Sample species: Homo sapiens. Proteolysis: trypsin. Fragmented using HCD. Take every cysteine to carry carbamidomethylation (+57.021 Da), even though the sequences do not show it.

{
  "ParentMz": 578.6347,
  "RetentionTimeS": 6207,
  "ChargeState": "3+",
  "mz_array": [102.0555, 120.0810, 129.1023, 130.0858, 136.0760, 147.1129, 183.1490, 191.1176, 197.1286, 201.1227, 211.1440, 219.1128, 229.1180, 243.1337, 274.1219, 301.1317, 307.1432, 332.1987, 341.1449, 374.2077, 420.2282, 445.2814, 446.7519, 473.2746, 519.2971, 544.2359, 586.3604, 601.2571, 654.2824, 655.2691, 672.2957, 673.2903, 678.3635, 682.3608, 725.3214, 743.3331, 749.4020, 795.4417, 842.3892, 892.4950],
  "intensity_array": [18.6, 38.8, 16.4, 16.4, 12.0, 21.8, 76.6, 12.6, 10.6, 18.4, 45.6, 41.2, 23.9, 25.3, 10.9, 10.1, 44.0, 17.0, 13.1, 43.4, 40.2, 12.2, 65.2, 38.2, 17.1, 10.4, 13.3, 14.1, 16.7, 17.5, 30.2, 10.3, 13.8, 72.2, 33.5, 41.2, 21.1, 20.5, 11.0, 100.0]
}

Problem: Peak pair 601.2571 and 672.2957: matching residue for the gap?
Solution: gap=71.0386; residue=alanine (A); residue mass=71.0371

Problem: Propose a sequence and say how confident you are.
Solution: QGTQEGAAVPIYVICK (confident, 99%)

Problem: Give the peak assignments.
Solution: 102.06 = immonium E, 129.10 = y1-H2O, 130.09 = y1-NH3, 136.08 = immonium Y, 147.11 = y1, 183.15 = int. PI-CO, 197.13 = int. VP, 211.14 = int. PI, 274.12 = int. IC, 307.14 = y2, 374.21 = int. PIY, 420.23 = y3, 446.75 = y7^2+, 473.27 = int. VPIY, 519.30 = y4, 544.24 = b5, 586.36 = int. PIYVI, 601.26 = b6, 654.28 = b7-H2O, 655.27 = b7-NH3, 672.30 = b7, 682.36 = y5, 725.32 = b8-H2O, 743.33 = b8, 795.44 = y6, 892.50 = y7

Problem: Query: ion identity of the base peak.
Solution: What appears at m/z 892.4950 is y7, namely the last 7 residues (PIYVICK), charge 1+.

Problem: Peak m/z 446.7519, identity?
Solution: Peak at m/z 446.7519, assigned y7^2+: the last 7 residues (PIYVICK), charge 2+.

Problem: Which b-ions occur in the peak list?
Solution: b5, b6, b7 and b8.